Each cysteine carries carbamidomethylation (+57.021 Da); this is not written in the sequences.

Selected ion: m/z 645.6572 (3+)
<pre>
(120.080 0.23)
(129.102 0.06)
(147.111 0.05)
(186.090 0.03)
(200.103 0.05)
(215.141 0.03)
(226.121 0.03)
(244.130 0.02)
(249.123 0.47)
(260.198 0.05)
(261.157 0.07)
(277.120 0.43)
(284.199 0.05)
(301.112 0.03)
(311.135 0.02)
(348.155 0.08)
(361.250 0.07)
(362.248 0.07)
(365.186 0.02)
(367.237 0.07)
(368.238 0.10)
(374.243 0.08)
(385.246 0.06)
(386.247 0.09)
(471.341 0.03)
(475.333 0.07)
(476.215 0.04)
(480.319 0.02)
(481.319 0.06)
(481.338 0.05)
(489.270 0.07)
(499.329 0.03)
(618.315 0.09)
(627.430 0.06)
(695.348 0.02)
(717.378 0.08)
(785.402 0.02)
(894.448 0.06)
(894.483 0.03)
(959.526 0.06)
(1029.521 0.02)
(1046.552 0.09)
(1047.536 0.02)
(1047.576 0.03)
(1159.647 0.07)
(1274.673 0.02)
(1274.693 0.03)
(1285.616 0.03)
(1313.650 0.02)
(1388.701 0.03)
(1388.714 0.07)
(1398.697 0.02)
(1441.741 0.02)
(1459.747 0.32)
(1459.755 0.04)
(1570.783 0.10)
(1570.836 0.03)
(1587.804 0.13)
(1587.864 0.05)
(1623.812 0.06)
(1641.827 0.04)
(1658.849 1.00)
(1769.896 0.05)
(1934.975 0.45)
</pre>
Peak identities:
147.111	y1
261.157	y2
374.243	y3
489.270	y4
618.315	y5
717.378	y6
959.526	y8
1046.552	y9
1159.647	y10
1274.673	y11
1388.701	y12
1459.747	y13
1587.804	y14
1658.849	y15
894.448	y16^2
277.120	b2
348.155	b3
476.215	b4
129.102	y1-H2O
244.130	y2-NH3
1029.521	y9-NH3
1441.741	y13-H2O
1570.783	y14-NH3
785.402	y14-H2O^2
1641.827	y15-NH3
1769.896	y16-H2O
249.123	a2
186.090	int AN
200.103	int AQ
120.080	imm. F
Best candidate: FEAQANDLSNKVEDLNK - very high
PTMs: none | Formula: C82H131N23O31 | Monoisotopic mass: 1933.9381 Da | Matched intensity: 67% | Cleavages seen: 15 of 16 | Precursor neutral mass: 1933.950 Da | Stretches of unproven order: N10-K11

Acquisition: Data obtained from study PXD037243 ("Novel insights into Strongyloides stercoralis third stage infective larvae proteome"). Organism: Strongyloides stercoralis. The proteins were cleaved with trypsin. The instrument in this experiment was TripleTOF 5600.